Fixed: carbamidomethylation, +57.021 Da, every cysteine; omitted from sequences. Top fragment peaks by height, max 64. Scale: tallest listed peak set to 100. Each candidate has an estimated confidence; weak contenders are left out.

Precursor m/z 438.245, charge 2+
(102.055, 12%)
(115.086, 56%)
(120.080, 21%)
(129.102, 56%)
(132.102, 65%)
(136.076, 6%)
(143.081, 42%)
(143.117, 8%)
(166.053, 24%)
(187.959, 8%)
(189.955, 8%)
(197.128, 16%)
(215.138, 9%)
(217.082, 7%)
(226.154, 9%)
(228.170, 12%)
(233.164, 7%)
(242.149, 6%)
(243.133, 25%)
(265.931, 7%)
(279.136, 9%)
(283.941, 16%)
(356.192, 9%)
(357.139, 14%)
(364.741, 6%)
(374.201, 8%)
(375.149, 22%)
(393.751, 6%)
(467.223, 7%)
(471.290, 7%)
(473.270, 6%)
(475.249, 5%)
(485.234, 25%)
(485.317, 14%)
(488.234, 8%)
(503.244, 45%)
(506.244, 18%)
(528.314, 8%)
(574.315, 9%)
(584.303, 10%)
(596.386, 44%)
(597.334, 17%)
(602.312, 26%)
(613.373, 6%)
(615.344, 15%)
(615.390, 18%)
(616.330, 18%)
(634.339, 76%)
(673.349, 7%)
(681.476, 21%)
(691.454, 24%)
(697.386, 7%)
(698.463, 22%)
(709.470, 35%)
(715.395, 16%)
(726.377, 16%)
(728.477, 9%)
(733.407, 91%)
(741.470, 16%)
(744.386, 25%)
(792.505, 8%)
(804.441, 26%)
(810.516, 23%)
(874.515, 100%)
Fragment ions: 132.102 y1; 506.244 y5; 634.339 y6; 733.407 y7; 804.441 y8; 143.081 b2; 242.149 b3; 471.290 b5; 528.314 b6; 615.344 b7; 744.386 b8; 243.133 y2-H2O; 488.234 y5-H2O; 616.330 y6-H2O; 715.395 y7-H2O; 597.334 b7-H2O; 726.377 b8-H2O; 115.086 a2; 217.082 internal-SE; 228.170 internal-VK; 374.201 internal-KTGS; 375.149 internal-TGSE; 102.055 imm. E
Leading candidate: AAVKTGSEL (firm, 99%)
PTMs: none
Molecular formula: C37H66N10O14
Monoisotopic mass: 874.4760 Da
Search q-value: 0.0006
Protein: Methylcytosine dioxygenase TET3 (TET3, O43151)
Observed mass: 874.475 Da
Stretches of unproven order: none

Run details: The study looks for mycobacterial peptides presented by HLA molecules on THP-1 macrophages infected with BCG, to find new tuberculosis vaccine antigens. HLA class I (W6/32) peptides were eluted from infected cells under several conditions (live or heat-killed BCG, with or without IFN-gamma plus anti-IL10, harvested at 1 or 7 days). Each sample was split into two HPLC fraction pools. The sample: organism: Homo sapiens infected with Mycobacterium bovis BCG; strain: THP-1; material: macrophage-like cells (PMA-differentiated); treatment: infection with BCG-GFP; extract: HLA class I-bound peptides (W6/32 immunoprecipitation); fraction: pooled even HPLC fractions. Proteolytic digestion was not part of the sample preparation. Mass spectrometer used: Orbitrap Fusion Lumos.